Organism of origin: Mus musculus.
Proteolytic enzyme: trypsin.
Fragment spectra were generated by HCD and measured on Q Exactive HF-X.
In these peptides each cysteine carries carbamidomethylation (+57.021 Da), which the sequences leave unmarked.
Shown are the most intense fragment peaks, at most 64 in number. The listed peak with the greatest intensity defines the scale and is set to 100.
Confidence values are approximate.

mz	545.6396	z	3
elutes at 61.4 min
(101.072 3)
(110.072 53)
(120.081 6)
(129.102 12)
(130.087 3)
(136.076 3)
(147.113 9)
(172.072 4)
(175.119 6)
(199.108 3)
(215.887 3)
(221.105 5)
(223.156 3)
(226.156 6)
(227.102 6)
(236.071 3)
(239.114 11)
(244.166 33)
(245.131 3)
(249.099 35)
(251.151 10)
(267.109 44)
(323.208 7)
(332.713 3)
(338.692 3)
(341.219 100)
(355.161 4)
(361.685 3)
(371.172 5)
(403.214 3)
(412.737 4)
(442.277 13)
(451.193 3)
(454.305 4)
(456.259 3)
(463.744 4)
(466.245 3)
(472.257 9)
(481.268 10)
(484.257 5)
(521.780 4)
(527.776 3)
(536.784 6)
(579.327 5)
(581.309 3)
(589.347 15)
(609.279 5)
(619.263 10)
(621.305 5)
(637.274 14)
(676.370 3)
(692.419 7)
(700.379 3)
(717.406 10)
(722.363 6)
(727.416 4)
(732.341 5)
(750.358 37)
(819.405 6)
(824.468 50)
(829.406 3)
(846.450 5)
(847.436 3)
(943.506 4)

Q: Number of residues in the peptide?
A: Residue count: 14.

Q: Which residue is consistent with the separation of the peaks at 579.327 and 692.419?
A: The interval measures 113.092 and matches leucine or isoleucine (L/I), residue mass 113.084.

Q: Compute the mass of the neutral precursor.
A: 1633.897 Da, found by subtracting 1.00728 from the m/z and multiplying the difference by 3.

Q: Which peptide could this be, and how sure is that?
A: LHKAEIPEQFGPIR
Chance of being right: 0.99

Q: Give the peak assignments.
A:
- immonium H, 110.072
- y5, 589.347
- y4, 442.277
- y6, 717.406
- b2, 251.151
- y8(2+), 472.257
- b6, 692.419
- immonium F, 120.081
- y1, 175.119
- b5, 579.327
- y7, 846.450
- int. PEQ, 355.161
- y8, 943.506
- y8-NH3(2+), 463.744
- a2, 223.156
- y6-NH3, 700.379
- int. HKAE, 466.245
- immonium Q, 101.072

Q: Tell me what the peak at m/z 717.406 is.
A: What appears at m/z 717.406 is y6, namely the last 6 residues (QFGPIR), charge 1+.

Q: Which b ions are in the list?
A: b2, b5 and b6.